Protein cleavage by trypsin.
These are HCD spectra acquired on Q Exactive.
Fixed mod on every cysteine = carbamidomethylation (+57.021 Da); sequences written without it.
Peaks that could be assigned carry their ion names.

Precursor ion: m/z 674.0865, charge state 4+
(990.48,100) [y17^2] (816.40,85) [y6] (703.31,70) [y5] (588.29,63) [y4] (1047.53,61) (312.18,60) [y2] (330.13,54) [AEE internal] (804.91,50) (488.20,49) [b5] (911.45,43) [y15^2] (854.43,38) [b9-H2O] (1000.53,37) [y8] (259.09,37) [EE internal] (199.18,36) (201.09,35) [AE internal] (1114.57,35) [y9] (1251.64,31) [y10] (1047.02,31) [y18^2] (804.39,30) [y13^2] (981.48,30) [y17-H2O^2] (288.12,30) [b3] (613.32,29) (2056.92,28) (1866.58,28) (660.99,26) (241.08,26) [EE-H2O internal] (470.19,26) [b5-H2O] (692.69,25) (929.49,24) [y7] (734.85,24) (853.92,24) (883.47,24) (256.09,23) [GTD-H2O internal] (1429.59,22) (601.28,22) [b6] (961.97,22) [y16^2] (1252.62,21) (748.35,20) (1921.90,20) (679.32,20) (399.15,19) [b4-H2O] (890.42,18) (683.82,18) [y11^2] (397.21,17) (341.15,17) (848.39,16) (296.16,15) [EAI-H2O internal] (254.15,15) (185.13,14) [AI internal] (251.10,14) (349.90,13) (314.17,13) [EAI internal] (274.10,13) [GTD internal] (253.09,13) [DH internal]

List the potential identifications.
1. SAEEAIIGTDVLQDHNAILDFEHR: firm, 99%